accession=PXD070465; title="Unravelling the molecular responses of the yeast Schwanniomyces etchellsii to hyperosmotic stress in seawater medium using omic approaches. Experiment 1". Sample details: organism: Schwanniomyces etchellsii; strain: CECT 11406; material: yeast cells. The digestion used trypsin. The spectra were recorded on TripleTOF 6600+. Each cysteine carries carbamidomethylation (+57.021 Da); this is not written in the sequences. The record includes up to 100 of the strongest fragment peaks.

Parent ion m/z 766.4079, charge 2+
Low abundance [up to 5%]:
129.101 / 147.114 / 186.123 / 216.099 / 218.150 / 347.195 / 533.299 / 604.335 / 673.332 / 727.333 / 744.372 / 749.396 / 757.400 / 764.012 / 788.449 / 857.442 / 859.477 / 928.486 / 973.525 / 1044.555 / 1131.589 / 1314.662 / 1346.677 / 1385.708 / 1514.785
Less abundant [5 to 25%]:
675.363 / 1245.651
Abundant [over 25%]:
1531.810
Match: GKTNSANAIAASVEAK [99%]
PTMs: none
Elemental formula: C63H110N20O24
Theoretical neutral mass: 1530.8002 Da
Error: +0.7 ppm
Bond coverage: 13 of 15
Precursor neutral mass: 1530.801 Da
Interpreted peaks: y1-H2O (129.101), y1 (147.114), b2 (186.123), y2 (218.150), y3 (347.195), y5 (533.299), y6 (604.335), b7 (673.332), y7 (675.363), b8-NH3 (727.333), b8 (744.372), precursor-H2O++ (757.400), y8 (788.449), b9 (857.442), y9 (859.477), b10 (928.486), y10 (973.525), y11 (1044.555), y12 (1131.589), y13 (1245.651), b14 (1314.662), y14 (1346.677), b15 (1385.708), precursor (1531.810)